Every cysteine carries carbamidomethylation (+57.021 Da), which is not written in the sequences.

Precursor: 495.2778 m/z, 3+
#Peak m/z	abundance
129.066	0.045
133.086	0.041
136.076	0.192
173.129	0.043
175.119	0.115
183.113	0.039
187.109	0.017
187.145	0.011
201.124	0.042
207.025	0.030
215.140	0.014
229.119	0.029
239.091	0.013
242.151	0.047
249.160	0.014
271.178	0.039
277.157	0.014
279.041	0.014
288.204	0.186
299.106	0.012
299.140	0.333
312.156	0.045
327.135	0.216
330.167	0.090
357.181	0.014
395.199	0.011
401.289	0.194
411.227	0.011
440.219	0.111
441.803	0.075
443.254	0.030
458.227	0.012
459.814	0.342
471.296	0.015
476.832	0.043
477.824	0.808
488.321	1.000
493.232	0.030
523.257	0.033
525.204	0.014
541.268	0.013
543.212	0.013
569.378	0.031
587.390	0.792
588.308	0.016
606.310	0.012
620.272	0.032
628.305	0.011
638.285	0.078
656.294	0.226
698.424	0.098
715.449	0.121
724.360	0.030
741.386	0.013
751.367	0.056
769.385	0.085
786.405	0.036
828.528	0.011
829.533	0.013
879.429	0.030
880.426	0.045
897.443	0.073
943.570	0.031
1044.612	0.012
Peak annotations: [(488.32, "y4"), (587.39, "y5"), (299.14, "a2"), (656.29, "b5"), (327.14, "b2"), (401.29, "y3"), (136.08, "imm Y"), (288.20, "y2"), (715.45, "y6"), (175.12, "y1"), (440.22, "b3"), (698.42, "y6-NH3"), (330.17, "internal LTD"), (769.39, "b6"), (638.29, "b5-H2O"), (897.44, "b7"), (751.37, "b6-H2O"), (242.15, "internal LQ"), (312.16, "internal LTD-H2O"), (173.13, "internal SL-CO"), (201.12, "internal SL"), (183.11, "internal SL-H2O"), (271.18, "y2-NH3"), (523.26, "b4-H2O"), (569.38, "y5-H2O"), (493.23, "internal YLTD"), (443.25, "internal LTDL"), (879.43, "b7-H2O"), (229.12, "internal DL"), (187.11, "internal VS"), (471.30, "y4-NH3"), (215.14, "internal LT"), (277.16, "internal YL"), (357.18, "internal DLQ"), (249.16, "internal YL-CO"), (741.39, "a6"), (541.27, "b4"), (458.23, "internal TDLQ"), (1044.61, "y9"), (187.15, "internal LT-CO"), (828.53, "y7")]
Ranked matches:
* YYLTDLQVSLIR (99%)
Formula: C69H110N16O20
Share of listed intensity explained: 73%
Bonds covered: 10 of 11
Source protein: Nuclear factor erythroid 2-related factor 3 (NFE2L3, Q9Y4A8)
Protein's organism: Homo sapiens
Neutral mass: 1482.812 Da
Stretches of unproven order: none

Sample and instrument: Taxonomy: Homo sapiens. Proteins were subjected to digestion with trypsin. Fragmentation method: HCD.